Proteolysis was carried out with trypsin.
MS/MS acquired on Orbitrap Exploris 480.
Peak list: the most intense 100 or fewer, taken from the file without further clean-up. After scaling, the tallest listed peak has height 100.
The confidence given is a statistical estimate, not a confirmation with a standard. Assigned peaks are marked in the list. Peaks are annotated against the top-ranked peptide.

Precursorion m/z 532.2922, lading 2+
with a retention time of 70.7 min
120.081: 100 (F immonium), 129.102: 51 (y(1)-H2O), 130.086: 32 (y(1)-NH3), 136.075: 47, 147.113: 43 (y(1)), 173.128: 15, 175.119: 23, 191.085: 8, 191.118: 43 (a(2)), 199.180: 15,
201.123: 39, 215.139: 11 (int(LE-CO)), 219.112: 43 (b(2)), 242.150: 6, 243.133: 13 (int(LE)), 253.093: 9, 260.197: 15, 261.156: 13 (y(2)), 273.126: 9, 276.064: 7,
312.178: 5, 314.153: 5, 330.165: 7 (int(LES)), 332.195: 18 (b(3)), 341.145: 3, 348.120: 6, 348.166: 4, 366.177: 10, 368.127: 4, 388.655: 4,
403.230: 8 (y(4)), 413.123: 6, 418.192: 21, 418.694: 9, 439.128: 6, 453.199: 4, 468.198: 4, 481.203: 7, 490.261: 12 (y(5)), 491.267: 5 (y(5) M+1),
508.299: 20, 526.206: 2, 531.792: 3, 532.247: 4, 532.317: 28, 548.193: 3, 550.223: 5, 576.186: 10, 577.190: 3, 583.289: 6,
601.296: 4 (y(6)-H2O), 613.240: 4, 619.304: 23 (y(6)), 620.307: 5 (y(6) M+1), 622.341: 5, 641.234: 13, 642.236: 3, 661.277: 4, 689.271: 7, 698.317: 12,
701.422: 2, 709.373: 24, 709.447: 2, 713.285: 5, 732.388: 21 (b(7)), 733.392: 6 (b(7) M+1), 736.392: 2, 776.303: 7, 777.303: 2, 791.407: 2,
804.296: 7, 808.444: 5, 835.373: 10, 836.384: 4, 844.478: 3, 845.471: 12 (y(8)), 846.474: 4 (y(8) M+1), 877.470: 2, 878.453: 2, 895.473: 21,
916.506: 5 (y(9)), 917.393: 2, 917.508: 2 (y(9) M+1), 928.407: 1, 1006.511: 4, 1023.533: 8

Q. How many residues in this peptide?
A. Length: 10 residues.

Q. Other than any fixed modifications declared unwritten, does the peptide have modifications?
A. Negative.

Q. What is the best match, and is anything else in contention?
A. FALLESAANK, near certain

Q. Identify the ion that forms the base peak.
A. The ion observed at m/z 120.081 is F immonium. It represents the immonium ion of phenylalanine.

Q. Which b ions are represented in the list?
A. b2, b3 and b7.

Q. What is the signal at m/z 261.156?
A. The peak at m/z 261.156 is the ion y(2), which here means the last 2 residues (NK), charge 1+.